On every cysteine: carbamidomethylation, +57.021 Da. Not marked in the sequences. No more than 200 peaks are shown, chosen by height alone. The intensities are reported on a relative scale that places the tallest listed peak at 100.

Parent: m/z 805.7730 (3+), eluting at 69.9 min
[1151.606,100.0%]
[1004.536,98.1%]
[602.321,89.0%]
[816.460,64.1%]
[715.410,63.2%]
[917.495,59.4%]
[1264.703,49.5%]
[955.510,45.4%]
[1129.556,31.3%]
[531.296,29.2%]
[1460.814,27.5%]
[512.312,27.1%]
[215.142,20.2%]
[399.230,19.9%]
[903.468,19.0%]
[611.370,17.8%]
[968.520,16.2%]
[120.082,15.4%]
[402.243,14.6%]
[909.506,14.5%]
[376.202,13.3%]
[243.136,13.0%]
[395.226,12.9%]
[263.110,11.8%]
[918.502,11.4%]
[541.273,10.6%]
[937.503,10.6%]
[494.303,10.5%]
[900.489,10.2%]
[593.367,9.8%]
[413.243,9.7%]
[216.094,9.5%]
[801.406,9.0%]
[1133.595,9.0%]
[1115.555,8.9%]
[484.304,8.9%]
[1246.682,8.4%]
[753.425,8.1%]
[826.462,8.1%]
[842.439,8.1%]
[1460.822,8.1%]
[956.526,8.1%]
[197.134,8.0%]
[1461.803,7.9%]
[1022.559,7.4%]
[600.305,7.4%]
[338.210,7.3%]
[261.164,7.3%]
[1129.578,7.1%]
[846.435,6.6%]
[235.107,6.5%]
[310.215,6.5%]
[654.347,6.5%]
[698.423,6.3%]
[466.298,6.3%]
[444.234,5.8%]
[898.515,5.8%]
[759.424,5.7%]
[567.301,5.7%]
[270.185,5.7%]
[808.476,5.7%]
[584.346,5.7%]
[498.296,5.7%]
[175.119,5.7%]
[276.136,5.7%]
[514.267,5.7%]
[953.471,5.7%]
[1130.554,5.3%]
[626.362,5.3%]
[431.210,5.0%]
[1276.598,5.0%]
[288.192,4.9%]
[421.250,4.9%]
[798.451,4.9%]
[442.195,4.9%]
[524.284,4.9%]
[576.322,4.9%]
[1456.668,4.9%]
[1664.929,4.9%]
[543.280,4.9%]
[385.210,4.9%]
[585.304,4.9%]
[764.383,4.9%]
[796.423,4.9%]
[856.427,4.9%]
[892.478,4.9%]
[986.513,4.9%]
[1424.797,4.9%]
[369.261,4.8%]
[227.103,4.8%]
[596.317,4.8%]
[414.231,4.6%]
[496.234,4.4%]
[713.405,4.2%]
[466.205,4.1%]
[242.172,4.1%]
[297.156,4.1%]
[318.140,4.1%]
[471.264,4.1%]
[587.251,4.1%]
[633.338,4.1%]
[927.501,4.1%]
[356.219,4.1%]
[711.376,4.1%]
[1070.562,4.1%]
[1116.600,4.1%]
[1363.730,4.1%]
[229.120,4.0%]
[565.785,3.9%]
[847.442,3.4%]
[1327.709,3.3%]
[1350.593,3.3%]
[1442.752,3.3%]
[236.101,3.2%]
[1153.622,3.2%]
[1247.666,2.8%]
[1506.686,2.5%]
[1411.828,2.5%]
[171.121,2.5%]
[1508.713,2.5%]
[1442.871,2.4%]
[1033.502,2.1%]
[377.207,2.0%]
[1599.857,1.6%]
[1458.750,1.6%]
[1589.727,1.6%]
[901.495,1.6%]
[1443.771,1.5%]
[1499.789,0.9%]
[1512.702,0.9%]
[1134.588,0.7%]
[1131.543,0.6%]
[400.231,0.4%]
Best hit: EIIGVVSQEPVLFSTTIAENIR
Reliability: 0.99
Mods: none; Share of listed intensity explained: 63%; Bond coverage: 16 of 21
What each peak is: 1151.606 y10, 1004.536 y9, 602.321 y5, 816.460 y7, 715.410 y6, 917.495 y8, 1264.703 b12, 955.510 b9, 531.296 y4, 1460.814 y13, 512.312 b5, 215.142 a2, 611.370 b6, 120.082 imm(F), 402.243 y3, 243.136 b2, 395.226 b4-H2O, 918.502 y8 isotope, 937.503 b9-H2O, 494.303 b5-H2O, 900.489 y8-NH3, 593.367 b6-H2O, 413.243 b4, 1133.595 y10-H2O, 1246.682 b12-H2O, 826.462 b8, 338.210 b3-H2O, 235.107 internal FS, 310.215 internal PVL, 567.301 y10-H2O++, 175.119 y1, 514.267 y4-NH3, 798.451 y7-H2O, 442.195 internal SQEP, 585.304 y5-NH3, 986.513 y9-H2O, 227.103 internal EP, 356.219 b3, 1247.666 b12-NH3, 1599.857 b15, 901.495 y8-NH3 isotope

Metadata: Protease for the digest: trypsin.